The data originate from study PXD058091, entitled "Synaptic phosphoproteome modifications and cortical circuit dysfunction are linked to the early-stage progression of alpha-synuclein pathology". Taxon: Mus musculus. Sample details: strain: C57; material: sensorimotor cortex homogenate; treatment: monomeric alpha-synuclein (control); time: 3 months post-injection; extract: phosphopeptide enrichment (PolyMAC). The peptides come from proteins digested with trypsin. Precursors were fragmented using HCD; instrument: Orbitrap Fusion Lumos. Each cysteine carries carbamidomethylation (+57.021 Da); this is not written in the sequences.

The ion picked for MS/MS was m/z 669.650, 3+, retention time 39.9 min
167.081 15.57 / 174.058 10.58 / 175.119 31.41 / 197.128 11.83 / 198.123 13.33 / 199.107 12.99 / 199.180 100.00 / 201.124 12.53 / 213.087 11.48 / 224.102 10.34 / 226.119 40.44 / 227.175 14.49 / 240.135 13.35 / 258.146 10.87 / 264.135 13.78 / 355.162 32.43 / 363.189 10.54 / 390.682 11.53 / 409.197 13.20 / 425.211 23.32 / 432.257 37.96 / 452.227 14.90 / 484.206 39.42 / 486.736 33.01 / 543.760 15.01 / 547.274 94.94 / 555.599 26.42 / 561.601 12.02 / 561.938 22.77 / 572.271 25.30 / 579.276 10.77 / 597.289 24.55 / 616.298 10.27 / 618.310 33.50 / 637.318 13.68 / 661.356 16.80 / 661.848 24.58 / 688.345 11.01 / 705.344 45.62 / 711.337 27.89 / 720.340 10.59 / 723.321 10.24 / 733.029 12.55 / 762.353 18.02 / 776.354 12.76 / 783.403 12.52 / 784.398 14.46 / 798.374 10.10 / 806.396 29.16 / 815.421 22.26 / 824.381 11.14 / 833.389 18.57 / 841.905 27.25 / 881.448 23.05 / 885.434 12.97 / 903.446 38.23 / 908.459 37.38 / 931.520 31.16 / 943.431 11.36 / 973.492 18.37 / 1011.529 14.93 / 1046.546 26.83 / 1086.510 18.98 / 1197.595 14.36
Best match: IIPQEELNS[Phospho]PTSAPSSEK - 99%
Monoisotopic mass: 2005.9245 Da
Explained intensity: 44%
Bonds covered: 7 of 17
Observed mass: 2005.928 Da
Stretches of unproven order: P3-S9, P14-S15, S16-K18
Fragment assignments:
167.081 15.57 (unassigned) / 174.058 10.58 (unassigned) / 175.119 31.41 (unassigned) / 197.128 11.83 (unassigned) / 198.123 13.33 (unassigned) / 199.107 12.99 (unassigned) / 199.180 100.00 (a2) / 201.124 12.53 (unassigned) / 213.087 11.48 (unassigned) / 224.102 10.34 (unassigned) / 226.119 40.44 (unassigned) / 227.175 14.49 (b2) / 240.135 13.35 (unassigned) / 258.146 10.87 (y2-H2O) / 264.135 13.78 (unassigned) / 355.162 32.43 (internal-PQE) / 363.189 10.54 (y3) / 390.682 11.53 (unassigned) / 409.197 13.20 (unassigned) / 425.211 23.32 (unassigned) / 432.257 37.96 (unassigned) / 452.227 14.90 (y9++) / 484.206 39.42 (internal-PQEE) / 486.736 33.01 (y10-H3PO4++) / 543.760 15.01 (y11-H3PO4++) / 547.274 94.94 (y5) / 555.599 26.42 (unassigned) / 561.601 12.02 (unassigned) / 561.938 22.77 (unassigned) / 572.271 25.30 (unassigned) / 579.276 10.77 (unassigned) / 597.289 24.55 (internal-PQEEL) / 616.298 10.27 (unassigned) / 618.310 33.50 (y6) / 637.318 13.68 (unassigned) / 661.356 16.80 (unassigned) / 661.848 24.58 (unassigned) / 688.345 11.01 (unassigned) / 705.344 45.62 (y7) / 711.337 27.89 (internal-PQEELN) / 720.340 10.59 (unassigned) / 723.321 10.24 (unassigned) / 733.029 12.55 (unassigned) / 762.353 18.02 (unassigned) / 776.354 12.76 (unassigned) / 783.403 12.52 (unassigned) / 784.398 14.46 (unassigned) / 798.374 10.10 (unassigned) / 806.396 29.16 (y8) / 815.421 22.26 (unassigned) / 824.381 11.14 (unassigned) / 833.389 18.57 (unassigned) / 841.905 27.25 (y16-H3PO4++) / 881.448 23.05 (unassigned) / 885.434 12.97 (y9-H2O) / 903.446 38.23 (y9) / 908.459 37.38 (unassigned) / 931.520 31.16 (unassigned) / 943.431 11.36 (unassigned) / 973.492 18.37 (unassigned) / 1011.529 14.93 (unassigned) / 1046.546 26.83 (unassigned) / 1086.510 18.98 (y11-H3PO4) / 1197.595 14.36 (unassigned)